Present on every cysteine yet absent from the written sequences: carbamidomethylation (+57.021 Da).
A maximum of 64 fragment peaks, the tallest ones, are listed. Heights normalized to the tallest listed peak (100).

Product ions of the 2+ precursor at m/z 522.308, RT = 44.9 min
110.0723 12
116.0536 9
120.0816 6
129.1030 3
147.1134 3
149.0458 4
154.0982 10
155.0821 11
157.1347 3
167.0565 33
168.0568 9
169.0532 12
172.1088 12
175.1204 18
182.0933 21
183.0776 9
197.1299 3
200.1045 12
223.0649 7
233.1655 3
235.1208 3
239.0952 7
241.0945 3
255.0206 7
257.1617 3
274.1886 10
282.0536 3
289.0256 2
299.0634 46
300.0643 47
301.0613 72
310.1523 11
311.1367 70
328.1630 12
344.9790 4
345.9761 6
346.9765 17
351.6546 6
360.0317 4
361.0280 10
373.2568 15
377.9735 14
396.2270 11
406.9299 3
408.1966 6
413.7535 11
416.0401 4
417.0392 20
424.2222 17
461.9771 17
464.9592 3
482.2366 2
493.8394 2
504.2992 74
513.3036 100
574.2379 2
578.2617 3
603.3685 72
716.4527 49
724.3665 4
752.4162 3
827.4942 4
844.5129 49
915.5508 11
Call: QAQLVMVVR
Probability: 99%
Chemical formula: C45H82N14O12S; Theoretical neutral mass: 1042.5957 Da; Matched intensity: 55%; Protein's organism: Homo sapiens; Observed mass: 1042.601 Da
Marked peaks: y1+ at 175.1204; y2+ at 274.1886; y3+ at 373.2568; y4+ at 504.2992; y5+ at 603.3685; y6+ at 716.4527; y7+ at 844.5129; y8+ at 915.5508; b2+ at 200.1045; b3+ at 328.1630; y2-NH3+ at 257.1617; b2-H2O+ at 182.0933; b2-NH3+ at 183.0776; b3-H2O+ at 310.1523; b3-NH3+ at 311.1367; b4-NH3+ at 424.2222; b7-H2O+ at 752.4162; a2+ at 172.1088; p-H2O++ at 513.3036

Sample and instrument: The sample was prepared from Homo sapiens. Fragmentation was carried out by HCD.